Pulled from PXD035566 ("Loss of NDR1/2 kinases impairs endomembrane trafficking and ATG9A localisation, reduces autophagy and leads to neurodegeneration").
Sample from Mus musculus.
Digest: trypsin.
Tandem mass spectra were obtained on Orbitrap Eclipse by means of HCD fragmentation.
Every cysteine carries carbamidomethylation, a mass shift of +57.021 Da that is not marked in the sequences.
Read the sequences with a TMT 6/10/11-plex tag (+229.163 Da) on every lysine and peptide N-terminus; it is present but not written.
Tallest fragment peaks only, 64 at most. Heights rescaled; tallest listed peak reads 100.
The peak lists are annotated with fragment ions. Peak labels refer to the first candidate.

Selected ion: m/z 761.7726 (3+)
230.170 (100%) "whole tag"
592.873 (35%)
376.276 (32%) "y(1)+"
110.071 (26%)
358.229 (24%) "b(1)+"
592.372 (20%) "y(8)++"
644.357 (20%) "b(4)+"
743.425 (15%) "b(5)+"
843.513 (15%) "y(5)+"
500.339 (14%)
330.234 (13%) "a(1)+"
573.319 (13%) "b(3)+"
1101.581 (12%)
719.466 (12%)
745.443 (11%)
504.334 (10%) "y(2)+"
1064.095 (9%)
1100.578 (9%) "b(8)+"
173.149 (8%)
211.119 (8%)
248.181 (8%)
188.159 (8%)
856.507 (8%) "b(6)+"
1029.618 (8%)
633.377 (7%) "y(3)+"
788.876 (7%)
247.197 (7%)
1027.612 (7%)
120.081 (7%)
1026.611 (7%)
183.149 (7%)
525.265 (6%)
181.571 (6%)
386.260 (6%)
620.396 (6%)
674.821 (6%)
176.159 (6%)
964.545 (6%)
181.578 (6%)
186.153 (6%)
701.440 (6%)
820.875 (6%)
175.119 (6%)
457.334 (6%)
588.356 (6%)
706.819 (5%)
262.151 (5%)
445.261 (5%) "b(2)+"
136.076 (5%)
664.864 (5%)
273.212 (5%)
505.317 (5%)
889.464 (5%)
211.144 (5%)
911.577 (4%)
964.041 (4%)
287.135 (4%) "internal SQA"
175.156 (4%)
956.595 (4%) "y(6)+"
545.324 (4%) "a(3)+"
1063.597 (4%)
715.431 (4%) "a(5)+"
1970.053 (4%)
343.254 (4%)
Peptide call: QSQAVIEDARLPLEQK
Match confidence: 99%
Modifications: only the fixed ones
Mass error: -1.8 ppm
Matched intensity: 47%
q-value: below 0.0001
Protein: Ras GTPase-activating-like protein IQGAP2 (Iqgap2, Q3UQ44)
Position in protein: 1355-1370
Organism: Mus musculus
Residues the ladder does not order: E7-D8, A9-R10, P12-L13